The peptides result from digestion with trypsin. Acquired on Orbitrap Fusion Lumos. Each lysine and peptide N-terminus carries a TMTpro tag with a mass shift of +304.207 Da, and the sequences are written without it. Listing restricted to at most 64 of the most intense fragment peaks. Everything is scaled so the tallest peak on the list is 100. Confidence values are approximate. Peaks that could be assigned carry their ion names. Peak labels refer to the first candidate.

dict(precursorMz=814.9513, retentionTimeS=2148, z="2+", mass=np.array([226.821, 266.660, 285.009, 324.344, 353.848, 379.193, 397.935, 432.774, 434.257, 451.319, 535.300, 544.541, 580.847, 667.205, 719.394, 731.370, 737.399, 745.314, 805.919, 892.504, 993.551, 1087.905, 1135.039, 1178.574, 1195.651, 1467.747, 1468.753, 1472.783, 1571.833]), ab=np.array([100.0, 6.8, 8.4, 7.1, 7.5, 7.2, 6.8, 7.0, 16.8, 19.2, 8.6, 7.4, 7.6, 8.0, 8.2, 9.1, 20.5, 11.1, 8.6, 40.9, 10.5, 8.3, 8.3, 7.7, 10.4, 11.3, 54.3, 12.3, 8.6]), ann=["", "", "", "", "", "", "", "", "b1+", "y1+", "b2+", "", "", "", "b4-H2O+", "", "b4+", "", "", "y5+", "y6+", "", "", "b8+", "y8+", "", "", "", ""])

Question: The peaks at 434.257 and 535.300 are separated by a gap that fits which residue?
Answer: The gap is 101.043, which matches threonine (T), residue mass 101.048.

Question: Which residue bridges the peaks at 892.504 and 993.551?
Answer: The gap amounts to 101.047; the matching residue is threonine (T) at residue mass 101.048.

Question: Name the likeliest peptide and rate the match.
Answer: ETTTPSEQK - confident

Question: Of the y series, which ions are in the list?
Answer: y1, y5, y6 and y8.